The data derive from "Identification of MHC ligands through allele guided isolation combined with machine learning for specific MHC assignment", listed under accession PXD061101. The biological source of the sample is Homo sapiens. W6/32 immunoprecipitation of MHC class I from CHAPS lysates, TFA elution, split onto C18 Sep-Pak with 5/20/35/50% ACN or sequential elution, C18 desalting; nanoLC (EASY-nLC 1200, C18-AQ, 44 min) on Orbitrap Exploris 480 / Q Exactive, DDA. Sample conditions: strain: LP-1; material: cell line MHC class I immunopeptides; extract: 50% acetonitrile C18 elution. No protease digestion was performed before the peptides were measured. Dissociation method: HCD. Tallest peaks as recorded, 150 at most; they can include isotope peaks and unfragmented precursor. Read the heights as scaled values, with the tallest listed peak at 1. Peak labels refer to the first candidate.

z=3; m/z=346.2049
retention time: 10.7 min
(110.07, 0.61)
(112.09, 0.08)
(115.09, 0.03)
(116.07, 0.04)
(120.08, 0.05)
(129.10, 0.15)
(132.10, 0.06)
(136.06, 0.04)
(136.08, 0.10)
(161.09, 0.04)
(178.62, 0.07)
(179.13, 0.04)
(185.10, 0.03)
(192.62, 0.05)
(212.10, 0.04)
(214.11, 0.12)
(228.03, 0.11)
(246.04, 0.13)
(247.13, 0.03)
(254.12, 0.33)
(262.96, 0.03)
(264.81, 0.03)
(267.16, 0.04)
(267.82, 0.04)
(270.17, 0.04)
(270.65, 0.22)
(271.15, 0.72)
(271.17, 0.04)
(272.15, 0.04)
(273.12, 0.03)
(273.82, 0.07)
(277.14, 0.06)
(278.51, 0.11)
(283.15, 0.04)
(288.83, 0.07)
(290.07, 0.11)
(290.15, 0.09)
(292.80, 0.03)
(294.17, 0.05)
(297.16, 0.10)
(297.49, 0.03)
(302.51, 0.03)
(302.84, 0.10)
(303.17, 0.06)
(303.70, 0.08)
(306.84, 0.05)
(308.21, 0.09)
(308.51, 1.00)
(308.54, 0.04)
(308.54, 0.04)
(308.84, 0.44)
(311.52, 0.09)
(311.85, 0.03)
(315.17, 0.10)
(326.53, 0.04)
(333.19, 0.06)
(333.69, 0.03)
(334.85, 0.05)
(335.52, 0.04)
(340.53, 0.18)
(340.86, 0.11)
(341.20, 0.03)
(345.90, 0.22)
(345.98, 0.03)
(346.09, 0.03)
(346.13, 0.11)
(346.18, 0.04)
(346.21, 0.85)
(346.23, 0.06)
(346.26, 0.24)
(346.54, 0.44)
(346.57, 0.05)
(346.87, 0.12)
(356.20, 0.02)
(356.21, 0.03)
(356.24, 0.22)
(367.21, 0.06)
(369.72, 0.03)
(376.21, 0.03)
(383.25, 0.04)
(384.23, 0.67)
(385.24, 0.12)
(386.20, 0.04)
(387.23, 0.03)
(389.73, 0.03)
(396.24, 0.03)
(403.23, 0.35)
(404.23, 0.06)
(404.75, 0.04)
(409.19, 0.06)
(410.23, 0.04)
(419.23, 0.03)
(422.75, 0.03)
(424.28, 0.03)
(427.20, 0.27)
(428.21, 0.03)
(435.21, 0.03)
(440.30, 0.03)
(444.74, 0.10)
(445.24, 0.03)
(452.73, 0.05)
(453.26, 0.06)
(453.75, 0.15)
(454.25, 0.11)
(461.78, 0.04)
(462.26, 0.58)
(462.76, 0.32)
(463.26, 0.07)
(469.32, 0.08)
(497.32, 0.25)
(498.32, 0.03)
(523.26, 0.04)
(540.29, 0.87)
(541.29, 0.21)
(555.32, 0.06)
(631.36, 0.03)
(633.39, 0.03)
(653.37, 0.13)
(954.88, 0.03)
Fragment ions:
| m/z | ion |
|---|---|
| 110.07 | Imm-H |
| 112.09 | Imm-R-NH3 |
| 132.10 | y1 |
| 192.62 | b3++ |
| 247.13 | y2 |
| 254.12 | b2-NH3 |
| 270.65 | y4++ |
| 271.15 | b2 |
| 272.15 | b2 iso1 |
| 294.17 | int. HR |
| 340.53 | precursor-NH3+++ |
| 340.86 | precursor-NH3+++ iso1 |
| 341.20 | precursor-NH3+++ iso2 |
| 346.21 | precursor+++ |
| 346.54 | precursor+++ iso1 |
| 346.87 | precursor+++ iso2 |
| 356.24 | a3 |
| 367.21 | b3-NH3 |
| 384.23 | b3 |
| 385.24 | b3 iso1 |
| 386.20 | y3-NH3 |
| 387.23 | b6-NH3++ |
| 403.23 | y3 |
| 404.23 | y3 iso1 |
| 409.19 | int. HRD |
| 444.74 | b7-NH3++ |
| 453.26 | b7++ |
| 461.78 | y7++ |
| 469.32 | a4 |
| 497.32 | b4 |
| 498.32 | b4 iso1 |
| 523.26 | y4-NH3 |
| 540.29 | y4 |
| 541.29 | y4 iso1 |
| 653.37 | y5 |
Sequence: NRIIHRDL
Estimated confidence: 99%
Modifications: none
Monoisotopic mass: 1035.5938 Da
Mass error: -0.9 ppm
Explained intensity: 50%
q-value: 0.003
Species: Homo sapiens
Observed mass: 1035.593 Da